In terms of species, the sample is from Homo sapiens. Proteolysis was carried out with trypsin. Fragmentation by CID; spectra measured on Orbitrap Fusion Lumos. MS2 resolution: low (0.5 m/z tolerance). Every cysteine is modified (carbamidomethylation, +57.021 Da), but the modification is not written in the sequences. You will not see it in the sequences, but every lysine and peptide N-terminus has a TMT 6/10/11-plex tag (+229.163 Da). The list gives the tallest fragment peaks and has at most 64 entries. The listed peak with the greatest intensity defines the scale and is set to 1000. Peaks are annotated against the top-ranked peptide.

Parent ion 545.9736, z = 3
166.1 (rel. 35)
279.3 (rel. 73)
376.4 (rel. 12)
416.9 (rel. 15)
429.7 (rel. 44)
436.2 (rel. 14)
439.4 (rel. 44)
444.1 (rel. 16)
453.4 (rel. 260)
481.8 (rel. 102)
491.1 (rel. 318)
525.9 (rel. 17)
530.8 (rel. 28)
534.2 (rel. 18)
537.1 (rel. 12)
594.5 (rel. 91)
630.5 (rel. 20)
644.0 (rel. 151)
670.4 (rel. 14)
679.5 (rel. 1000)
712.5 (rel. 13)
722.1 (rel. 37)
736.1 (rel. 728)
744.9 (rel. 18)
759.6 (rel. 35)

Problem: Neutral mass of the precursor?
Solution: Using (m/z − 1.00728) × 3, the mass is 1634.899 Da.

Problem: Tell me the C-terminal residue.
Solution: Residue: phenylalanine (F).

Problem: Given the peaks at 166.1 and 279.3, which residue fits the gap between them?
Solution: A residue mass of 113.1, that of leucine or isoleucine (L/I), matches the observed gap of 113.2.

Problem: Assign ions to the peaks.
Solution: 166.1 (y1 +F) | 279.3 (y2 +L) | 439.4 (y8++) | 630.5 (b4) | 759.6 (b5 +E) | 594.5 (b9++) | 644.0 (b10++ +V) | 429.7 (b10+++) | 679.5 (b11++ +A) | 453.4 (b11+++) | 736.1 (b12++ +L) | 491.1 (b12+++)

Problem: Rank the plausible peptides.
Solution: VTLSEGPHHVALF (confident, 99%)

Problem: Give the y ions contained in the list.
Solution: y1, y2 and y8.

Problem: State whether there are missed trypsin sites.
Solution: None.

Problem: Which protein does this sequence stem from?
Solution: Dynamin-like GTPase OPA1, mitochondrial (OPA1, O60313), residues 329 to 341.